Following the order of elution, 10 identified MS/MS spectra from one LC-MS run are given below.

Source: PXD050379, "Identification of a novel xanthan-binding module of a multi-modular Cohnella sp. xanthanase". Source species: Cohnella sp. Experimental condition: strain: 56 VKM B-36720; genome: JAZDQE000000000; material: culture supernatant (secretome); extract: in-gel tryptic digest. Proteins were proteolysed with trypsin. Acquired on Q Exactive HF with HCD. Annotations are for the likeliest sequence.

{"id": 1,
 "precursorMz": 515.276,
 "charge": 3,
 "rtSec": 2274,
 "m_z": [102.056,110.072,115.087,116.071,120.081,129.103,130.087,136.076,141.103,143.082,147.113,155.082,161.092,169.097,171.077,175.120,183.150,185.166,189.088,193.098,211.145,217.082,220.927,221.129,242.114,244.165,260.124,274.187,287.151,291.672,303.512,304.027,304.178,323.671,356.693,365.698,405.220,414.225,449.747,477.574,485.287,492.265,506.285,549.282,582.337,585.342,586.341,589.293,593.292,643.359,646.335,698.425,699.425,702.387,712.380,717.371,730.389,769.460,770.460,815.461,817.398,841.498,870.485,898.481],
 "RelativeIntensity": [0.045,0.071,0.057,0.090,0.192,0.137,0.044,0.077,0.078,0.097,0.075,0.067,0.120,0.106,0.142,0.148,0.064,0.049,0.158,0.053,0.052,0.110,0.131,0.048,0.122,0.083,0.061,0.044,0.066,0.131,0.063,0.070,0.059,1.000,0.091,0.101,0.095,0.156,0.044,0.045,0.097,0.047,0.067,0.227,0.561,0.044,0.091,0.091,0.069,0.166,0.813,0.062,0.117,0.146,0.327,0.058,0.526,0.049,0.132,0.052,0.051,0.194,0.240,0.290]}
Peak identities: 175.12 (y1 +R) | 492.27 (y4 +VM[+15.9949]A) | 549.28 (y5 +G) | 646.34 (y6 +P) | 323.67 (y6^2+) | 717.37 (y7 +A) | 304.18 (b2 +FR) | 643.36 (b5 +PIE) | 730.39 (b6 +S) | 365.70 (b6^2+) | 414.23 (b7^2+ +P) | 898.48 (b8 +A) | 449.75 (b8^2+) | 485.29 (y5-CH4SO) | 582.34 (y6-CH4SO) | 291.67 (y6-CH4SO^2+) | 287.15 (b2-NH3) | 712.38 (b6-H2O) | 356.69 (b6-H2O^2+) | 405.22 (b7-H2O^2+) | 870.49 (a8) | 141.10 (int. PA-CO) | 155.08 (int. PG) | 169.10 (int. PA) | 183.15 (int. PI-CO) | 189.09 (int. ES-CO) | 211.15 (int. PI) | 217.08 (int. ES) | 102.06 (immonium E) | 120.08 (immonium F)
Likeliest peptide: FRPIESPAPGVM[+15.9949]AR (secure)

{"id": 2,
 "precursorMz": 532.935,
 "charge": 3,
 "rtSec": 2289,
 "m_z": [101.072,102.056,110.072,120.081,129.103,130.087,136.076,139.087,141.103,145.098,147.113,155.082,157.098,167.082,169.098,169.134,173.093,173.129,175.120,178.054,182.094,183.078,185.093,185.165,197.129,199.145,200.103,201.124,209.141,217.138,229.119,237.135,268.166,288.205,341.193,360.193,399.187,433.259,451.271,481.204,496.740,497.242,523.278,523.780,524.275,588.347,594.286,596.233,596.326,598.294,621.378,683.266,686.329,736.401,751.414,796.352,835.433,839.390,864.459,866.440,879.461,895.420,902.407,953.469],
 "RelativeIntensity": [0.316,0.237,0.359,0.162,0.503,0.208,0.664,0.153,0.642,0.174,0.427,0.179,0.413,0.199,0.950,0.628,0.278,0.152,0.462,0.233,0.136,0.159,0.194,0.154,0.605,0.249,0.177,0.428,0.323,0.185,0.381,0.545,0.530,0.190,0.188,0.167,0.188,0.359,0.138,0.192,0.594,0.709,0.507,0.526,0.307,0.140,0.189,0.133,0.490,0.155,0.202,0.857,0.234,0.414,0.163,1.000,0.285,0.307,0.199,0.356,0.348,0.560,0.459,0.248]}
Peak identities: 147.11 (y1 +K) | 341.19 (y3 +GH) | 686.33 (y6 +DMV) | 902.41 (y8 +SE) | 237.14 (b2 +HV) | 433.26 (b4 +PV) | 596.33 (b5 +Y) | 129.10 (y1-H2O) | 130.09 (y1-NH3) | 399.19 (y7-H2O^2+) | 209.14 (a2) | 360.19 (int. PVY) | 102.06 (immonium E) | 110.07 (immonium H) | 136.08 (immonium Y)
Likeliest peptide: HVPVYVSEDMVGHK (secure)

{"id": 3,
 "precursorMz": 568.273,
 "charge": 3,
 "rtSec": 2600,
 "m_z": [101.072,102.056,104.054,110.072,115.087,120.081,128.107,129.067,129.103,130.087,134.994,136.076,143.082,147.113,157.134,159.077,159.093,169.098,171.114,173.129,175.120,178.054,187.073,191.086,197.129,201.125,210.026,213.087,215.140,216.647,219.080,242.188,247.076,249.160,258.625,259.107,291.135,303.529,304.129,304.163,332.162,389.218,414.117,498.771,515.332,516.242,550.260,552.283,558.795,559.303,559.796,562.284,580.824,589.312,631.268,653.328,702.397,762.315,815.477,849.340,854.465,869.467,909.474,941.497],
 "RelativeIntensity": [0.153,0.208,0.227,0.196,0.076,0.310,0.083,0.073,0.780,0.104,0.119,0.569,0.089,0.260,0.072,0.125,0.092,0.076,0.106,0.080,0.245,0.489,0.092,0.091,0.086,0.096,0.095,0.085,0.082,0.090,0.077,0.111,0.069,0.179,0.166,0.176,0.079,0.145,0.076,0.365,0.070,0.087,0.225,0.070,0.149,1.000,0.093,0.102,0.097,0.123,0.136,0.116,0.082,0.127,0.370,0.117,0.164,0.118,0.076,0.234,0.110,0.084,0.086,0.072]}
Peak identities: 175.12 (y1 +R) | 304.16 (y2 +E) | 516.24 (y4 +PD) | 258.63 (y4^2+) | 631.27 (y5 +D) | 762.32 (y6 +M) | 849.34 (y7 +S) | 242.19 (b2 +IK) | 854.47 (b8) | 941.50 (b9 +S) | 102.06 (immonium E) | 104.05 (immonium M)
Likeliest peptide: IKDPLTGESMDPDER (secure)

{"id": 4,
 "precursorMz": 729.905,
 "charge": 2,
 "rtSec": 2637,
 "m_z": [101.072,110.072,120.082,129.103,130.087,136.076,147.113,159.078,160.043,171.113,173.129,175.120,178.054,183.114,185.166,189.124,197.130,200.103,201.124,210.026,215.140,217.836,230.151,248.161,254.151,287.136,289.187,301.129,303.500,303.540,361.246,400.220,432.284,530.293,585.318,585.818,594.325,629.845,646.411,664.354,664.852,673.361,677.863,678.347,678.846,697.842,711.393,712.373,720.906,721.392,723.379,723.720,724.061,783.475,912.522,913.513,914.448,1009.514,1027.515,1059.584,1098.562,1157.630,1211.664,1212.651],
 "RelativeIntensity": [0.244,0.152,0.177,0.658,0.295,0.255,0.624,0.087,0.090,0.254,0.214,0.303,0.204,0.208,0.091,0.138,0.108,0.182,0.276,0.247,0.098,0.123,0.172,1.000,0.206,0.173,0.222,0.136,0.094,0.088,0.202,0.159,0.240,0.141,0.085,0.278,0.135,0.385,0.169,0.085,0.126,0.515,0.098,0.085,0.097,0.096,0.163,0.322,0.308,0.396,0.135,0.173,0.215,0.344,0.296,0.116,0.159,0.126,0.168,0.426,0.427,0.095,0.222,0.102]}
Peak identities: 147.11 (y1 +K) | 248.16 (y2 +T) | 361.25 (y3 +I) | 432.28 (y4 +A) | 646.41 (y6 +TI) | 783.48 (y7 +H) | 912.52 (y8 +E) | 1059.58 (y9 +F) | 530.29 (y9^2+) | 594.33 (y10^2+ +Q) | 629.85 (y11^2+ +A) | 673.36 (y12^2+ +S) | 201.12 (b2 +LS) | 400.22 (b4 +AQ) | 914.45 (b8) | 1027.52 (b9 +I) | 1098.56 (b10 +A) | 129.10 (y1-H2O) | 130.09 (y1-NH3) | 230.15 (y2-H2O) | 585.32 (y10-H2O^2+) | 585.82 (y10-NH3^2+) | 664.35 (y12-H2O^2+) | 664.85 (y12-NH3^2+) | 183.11 (b2-H2O) | 254.15 (b3-H2O) | 1009.51 (b9-H2O) | 173.13 (a2) | 720.91 (prec-H2O^2+) | 721.39 (prec-NH3^2+) | 159.08 (int. SA) | 197.13 (int. TI-H2O) | 200.10 (int. AQ) | 215.14 (int. TI) | 287.14 (int. SAQ) | 101.07 (immonium Q) | 110.07 (immonium H) | 120.08 (immonium F)
Likeliest peptide: LSAQFEHTIAITK (secure)

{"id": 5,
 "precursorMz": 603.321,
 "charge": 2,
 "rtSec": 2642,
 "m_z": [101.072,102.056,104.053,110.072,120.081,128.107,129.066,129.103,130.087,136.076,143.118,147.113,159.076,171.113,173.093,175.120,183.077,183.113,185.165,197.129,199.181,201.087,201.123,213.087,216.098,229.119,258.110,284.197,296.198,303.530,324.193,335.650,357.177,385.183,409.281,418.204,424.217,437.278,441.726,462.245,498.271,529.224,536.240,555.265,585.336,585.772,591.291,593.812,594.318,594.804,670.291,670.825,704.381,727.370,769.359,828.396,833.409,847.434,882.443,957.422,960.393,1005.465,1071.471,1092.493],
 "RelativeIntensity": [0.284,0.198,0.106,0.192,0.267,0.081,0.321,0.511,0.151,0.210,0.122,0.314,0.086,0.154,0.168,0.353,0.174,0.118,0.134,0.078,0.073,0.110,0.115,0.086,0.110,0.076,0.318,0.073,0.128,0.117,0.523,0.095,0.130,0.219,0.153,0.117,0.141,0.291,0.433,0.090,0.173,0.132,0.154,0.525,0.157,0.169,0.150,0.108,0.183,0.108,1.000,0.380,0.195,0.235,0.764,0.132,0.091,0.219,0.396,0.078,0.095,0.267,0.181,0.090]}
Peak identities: 175.12 (y1 +R) | 418.20 (y3 +NE) | 555.27 (y4 +H) | 670.29 (y5 +D) | 335.65 (y5^2+) | 769.36 (y6 +V) | 385.18 (y6^2+) | 882.44 (y7 +L) | 441.73 (y7^2+) | 498.27 (y8^2+ +I) | 324.19 (b3 +[-17.0265]-QVI) | 437.28 (b4 +L) | 183.11 (a2) | 296.20 (a3) | 409.28 (a4) | 594.32 (prec-H2O^2+) | 594.80 (prec-NH3^2+) | 101.07 (immonium Q) | 102.06 (immonium E) | 110.07 (immonium H)
Likeliest peptide: [-17.0265]-QVILVDHNER (secure)

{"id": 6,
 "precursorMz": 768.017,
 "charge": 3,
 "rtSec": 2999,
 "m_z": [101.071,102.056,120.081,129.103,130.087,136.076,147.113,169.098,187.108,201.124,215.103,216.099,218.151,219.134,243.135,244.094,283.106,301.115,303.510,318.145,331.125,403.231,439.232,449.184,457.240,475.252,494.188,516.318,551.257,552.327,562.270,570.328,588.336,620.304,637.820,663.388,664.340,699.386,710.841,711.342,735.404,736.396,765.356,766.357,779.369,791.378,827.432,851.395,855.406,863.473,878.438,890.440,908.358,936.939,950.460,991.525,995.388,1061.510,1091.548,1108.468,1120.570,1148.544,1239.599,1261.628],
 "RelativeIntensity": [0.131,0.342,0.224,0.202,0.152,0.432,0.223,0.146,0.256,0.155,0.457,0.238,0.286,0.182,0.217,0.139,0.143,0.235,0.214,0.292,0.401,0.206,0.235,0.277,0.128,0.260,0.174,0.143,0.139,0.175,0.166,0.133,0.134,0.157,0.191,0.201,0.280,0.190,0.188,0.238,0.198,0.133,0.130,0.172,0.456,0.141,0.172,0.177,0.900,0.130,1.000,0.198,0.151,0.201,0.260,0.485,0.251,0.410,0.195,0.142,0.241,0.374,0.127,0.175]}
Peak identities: 147.11 (y1 +K) | 218.15 (y2 +A) | 664.34 (y6) | 1061.51 (y9 +PHY) | 1148.54 (y10 +S) | 1261.63 (y11 +I) | 855.41 (y15^2+) | 936.94 (y16^2+ +Y) | 215.10 (b2 +VD) | 129.10 (y1-H2O) | 130.09 (y1-NH3) | 201.12 (y2-NH3) | 187.11 (a2) | 216.10 (int. SGA) | 318.15 (int. YPG) | 331.13 (int. DSGA) | 449.18 (int. PGYM) | 562.27 (int. PGYMI) | 136.08 (immonium Y)
Likeliest peptide: VDSGAYPGYMISPHYDSMIAK (probable)

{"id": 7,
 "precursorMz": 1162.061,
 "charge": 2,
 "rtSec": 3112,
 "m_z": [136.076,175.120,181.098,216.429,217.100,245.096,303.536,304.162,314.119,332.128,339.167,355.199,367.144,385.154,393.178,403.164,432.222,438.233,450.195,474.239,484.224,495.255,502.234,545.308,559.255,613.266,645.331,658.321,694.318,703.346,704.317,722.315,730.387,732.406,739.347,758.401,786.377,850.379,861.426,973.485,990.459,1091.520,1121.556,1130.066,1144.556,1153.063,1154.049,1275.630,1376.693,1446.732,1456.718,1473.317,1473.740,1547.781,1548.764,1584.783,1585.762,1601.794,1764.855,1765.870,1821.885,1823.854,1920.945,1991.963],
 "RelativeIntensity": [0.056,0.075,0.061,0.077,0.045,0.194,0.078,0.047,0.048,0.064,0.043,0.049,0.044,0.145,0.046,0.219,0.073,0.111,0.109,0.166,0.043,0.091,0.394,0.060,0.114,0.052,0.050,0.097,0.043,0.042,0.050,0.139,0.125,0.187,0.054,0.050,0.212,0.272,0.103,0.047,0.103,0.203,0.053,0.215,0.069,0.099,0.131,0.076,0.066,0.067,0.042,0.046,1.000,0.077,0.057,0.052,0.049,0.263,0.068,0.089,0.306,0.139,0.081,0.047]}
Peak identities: 175.12 (y1 +R) | 304.16 (y2 +E) | 432.22 (y3 +Q) | 545.31 (y4 +L) | 730.39 (y6 +GQ) | 861.43 (y7 +M) | 990.46 (y8 +E) | 1091.52 (y9 +T) | 1275.63 (y11 +LA) | 1376.69 (y12 +T) | 1473.74 (y13 +P) | 1601.79 (y14 +Q) | 1764.86 (y15 +Y) | 1821.89 (y16 +G) | 1920.95 (y17 +V) | 1991.96 (y18 +A) | 245.10 (b2 +M[+15.9949]P) | 332.13 (b3 +S) | 403.16 (b4 +A) | 502.23 (b5 +V) | 559.26 (b6 +G) | 722.32 (b7 +Y) | 850.38 (b8 +Q) | 1456.72 (y13-NH3) | 1584.78 (y14-NH3) | 181.10 (b2-CH4SO) | 314.12 (b3-H2O) | 339.17 (b4-CH4SO) | 385.15 (b4-H2O) | 438.23 (b5-CH4SO) | 484.22 (b5-H2O) | 495.26 (b6-CH4SO) | 658.32 (b7-CH4SO) | 704.32 (b7-H2O) | 786.38 (b8-CH4SO) | 217.10 (a2) | 474.24 (a5) | 1130.07 (prec-CH4SO^2+) | 1153.06 (prec-H2O^2+) | 355.20 (int. PSAV) | 136.08 (immonium Y) | 1765.87 (y15 isotope)
Likeliest peptide: M[+15.9949]PSAVGYQPTLATEMGQLQER (secure)

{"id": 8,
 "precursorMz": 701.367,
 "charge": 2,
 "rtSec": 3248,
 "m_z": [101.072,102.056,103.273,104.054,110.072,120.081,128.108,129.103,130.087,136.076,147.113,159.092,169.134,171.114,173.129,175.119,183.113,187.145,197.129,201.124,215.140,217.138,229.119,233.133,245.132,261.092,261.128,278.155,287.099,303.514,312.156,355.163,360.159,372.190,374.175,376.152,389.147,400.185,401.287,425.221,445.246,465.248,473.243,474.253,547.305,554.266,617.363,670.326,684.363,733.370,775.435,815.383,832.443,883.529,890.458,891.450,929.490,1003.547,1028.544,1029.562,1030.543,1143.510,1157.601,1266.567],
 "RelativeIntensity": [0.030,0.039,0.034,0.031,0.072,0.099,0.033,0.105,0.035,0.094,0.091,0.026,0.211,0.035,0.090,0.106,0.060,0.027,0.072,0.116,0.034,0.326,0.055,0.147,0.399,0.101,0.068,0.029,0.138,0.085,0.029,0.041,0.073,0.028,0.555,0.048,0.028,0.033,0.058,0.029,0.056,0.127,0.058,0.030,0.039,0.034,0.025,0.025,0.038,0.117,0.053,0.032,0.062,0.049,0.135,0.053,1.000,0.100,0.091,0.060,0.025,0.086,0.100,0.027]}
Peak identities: 175.12 (y1 +R) | 547.31 (y5) | 733.37 (y7 +GE) | 832.44 (y8 +V) | 929.49 (y9 +P) | 465.25 (y9^2+) | 1157.60 (y11 +EV) | 245.13 (b2 +IM) | 374.18 (b3 +E) | 473.24 (b4 +V) | 217.14 (a2) | 445.25 (a4) | 169.13 (int. VP-CO) | 171.11 (int. LG) | 197.13 (int. VP) | 201.12 (int. EV-CO) | 229.12 (int. EV) | 261.09 (int. ME) | 360.16 (int. MEV) | 389.15 (int. GEAM) | 102.06 (immonium E) | 104.05 (immonium M)
Likeliest peptide: IMEVPVGEAMLGR (secure)

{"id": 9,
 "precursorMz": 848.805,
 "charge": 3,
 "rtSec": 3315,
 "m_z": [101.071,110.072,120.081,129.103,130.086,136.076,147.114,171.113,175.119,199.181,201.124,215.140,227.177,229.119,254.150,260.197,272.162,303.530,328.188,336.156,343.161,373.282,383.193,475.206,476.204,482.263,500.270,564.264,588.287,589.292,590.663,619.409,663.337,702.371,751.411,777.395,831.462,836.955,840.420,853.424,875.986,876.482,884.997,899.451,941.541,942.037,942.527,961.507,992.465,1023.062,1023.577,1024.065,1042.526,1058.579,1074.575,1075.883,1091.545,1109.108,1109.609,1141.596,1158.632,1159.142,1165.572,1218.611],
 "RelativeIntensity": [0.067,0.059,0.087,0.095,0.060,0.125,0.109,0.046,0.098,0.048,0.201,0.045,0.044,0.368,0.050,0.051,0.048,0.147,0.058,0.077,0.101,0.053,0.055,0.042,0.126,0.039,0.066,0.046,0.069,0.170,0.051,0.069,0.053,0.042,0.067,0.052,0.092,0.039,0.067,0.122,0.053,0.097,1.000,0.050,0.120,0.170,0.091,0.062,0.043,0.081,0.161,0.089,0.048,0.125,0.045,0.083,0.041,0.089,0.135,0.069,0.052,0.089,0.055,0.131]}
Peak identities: 175.12 (y1 +R) | 751.41 (y13^2+) | 885.00 (y16^2+ +PGI) | 941.54 (y17^2+ +I) | 1023.06 (y18^2+ +Y) | 1058.58 (y19^2+ +A) | 1109.11 (y20^2+ +T) | 1158.63 (y21^2+ +V) | 229.12 (b2 +VE) | 328.19 (b3 +V) | 500.27 (b5 +TA) | 663.34 (b6 +Y) | 875.99 (y16-H2O^2+) | 876.48 (y16-NH3^2+) | 482.26 (b5-H2O) | 201.12 (a2) | 171.11 (int. GI) | 199.18 (int. LI-CO) | 227.18 (int. LI) | 254.15 (int. VTA-H2O) | 272.16 (int. VTA) | 336.16 (int. TAY) | 101.07 (immonium Q) | 110.07 (immonium H) | 136.08 (immonium Y) | 942.04 (y17^2+ isotope) | 1109.61 (y20^2+ isotope) | 1159.14 (y21^2+ isotope)
Likeliest peptide: VEVTAYIPGIGHNLQEHSVVLIR (probable)

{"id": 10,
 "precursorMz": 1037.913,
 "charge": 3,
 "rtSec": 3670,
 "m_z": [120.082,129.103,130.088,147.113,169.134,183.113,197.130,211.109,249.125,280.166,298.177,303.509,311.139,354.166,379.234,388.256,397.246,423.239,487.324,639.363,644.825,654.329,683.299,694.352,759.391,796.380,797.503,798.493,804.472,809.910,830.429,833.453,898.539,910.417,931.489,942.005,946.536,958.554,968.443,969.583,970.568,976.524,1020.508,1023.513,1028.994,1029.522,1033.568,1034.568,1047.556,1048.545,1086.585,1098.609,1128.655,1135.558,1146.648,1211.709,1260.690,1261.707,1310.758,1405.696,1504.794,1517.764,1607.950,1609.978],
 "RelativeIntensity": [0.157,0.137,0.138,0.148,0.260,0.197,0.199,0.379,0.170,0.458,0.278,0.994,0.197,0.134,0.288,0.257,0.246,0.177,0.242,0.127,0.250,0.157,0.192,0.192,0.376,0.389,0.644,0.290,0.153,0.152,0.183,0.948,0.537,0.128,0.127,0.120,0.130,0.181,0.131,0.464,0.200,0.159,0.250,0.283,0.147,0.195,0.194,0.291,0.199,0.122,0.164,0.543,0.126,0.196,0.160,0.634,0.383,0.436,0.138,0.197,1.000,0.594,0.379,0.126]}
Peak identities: 147.11 (y1 +K) | 388.26 (y3 +LQ) | 487.32 (y4 +V) | 797.50 (y7 +PNV) | 898.54 (y8 +T) | 969.58 (y9 +A) | 1098.61 (y10 +E) | 1211.71 (y11 +I) | 1310.76 (y12 +V) | 1607.95 (y15 +PVT) | 804.47 (y15^2+) | 976.52 (b9) | 1047.56 (b10 +A) | 1405.70 (b14) | 1504.79 (b15 +V) | 129.10 (y1-H2O) | 130.09 (y1-NH3) | 644.83 (b13-H2O^2+) | 694.35 (b14-H2O^2+) | 942.01 (b19-H2O^2+) | 280.17 (int. PVT-H2O) | 298.18 (int. PVT) | 397.25 (int. VPVT) | 120.08 (immonium F)
Likeliest peptide: KLGMTQVFAADGSVVPVTVIEATPNVVLQK (probable)